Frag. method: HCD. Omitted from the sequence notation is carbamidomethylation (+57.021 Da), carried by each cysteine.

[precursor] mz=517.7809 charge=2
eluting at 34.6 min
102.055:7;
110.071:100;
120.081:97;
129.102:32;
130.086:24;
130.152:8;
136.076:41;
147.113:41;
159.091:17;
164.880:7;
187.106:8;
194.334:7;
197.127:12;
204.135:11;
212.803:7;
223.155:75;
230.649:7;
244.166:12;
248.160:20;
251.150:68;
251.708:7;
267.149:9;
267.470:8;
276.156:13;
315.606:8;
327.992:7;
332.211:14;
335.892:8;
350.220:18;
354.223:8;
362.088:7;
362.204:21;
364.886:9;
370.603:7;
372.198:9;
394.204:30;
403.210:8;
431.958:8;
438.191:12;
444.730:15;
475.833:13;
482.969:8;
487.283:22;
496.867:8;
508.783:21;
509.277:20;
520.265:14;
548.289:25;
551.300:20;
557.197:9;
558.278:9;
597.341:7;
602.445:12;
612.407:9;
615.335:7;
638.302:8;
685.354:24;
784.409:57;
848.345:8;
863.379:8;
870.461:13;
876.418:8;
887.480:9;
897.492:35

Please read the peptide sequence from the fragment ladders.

For precursor m/z 517.7809 and charge 2+: neutral mass 1033.547 Da.

y series (read from the C-terminus; start 19.018, water plus a proton):
y1 147.113: +128.095 = K
y2 248.160: +101.047 = T
y3 362.204: +114.044 = N
y4 548.289: +186.085 = W
y5 685.354: +137.065 = H
y6 784.409: +99.055 = V
y7 897.492: +113.083 = L/I
Interval from the last y ion to the full peptide (MH+): 137.06 = H

b ions in order from the N-terminus, measured from a proton (1.007):
b2 251.150: +250.143 = a gap that fits H + L/I (order open)
b3 350.220: +99.070 = V
b4 487.283: +137.063 = H

The match is the peptide HLVHWNTK. Its calculated mass is 1033.546 Da. The steps do not tell L from I, so the letters chosen there are not shown by the ladders.

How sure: 0.99
Fragment ions: imm(H) (110.071); y1-H2O (129.102); y1-NH3 (130.086); y1 (147.113); imm(W) (159.091); a2 (223.155); y2 (248.160); b2 (251.150); b3-H2O (332.211); b3 (350.220); y3 (362.204); b6++ (394.204); internal-HWN (438.191); b7++ (444.730); b4 (487.283); precursor-H2O++ (508.783); precursor-NH3++ (509.277); y4 (548.289); y5 (685.354); y6 (784.409); y7 (897.492)